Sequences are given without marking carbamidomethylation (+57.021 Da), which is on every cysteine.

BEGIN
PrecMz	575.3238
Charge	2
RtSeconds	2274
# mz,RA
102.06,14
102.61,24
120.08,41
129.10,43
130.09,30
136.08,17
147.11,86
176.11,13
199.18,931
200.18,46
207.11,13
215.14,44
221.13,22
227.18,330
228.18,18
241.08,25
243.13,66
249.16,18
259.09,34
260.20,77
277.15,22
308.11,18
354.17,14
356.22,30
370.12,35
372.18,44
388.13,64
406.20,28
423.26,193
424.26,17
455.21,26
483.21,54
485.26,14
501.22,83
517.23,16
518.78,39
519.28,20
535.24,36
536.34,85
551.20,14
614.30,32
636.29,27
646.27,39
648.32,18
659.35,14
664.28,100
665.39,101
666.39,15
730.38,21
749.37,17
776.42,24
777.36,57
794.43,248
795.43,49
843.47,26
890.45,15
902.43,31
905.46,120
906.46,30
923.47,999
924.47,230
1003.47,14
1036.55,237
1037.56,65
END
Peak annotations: 794.43 y7 | 1036.55 y9 | 665.39 y6 | 147.11 y1 | 1037.56 y9+i | 777.36 y7-NH3 | 795.43 y7+i | 129.10 y1-H2O | 120.08 imm(F) | 518.78 y9²⁺ | 356.22 b3 | 776.42 y7-H2O | 666.39 y6+i
Leading candidate: LKNEGGFTRK
Certainty: likely
Alternative assignments: none in contention

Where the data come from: These are HCD spectra acquired on Orbitrap Fusion ETD. Fragment m/z values are accurate only to about 0.5. No biological sample was used; the peptides were synthesised.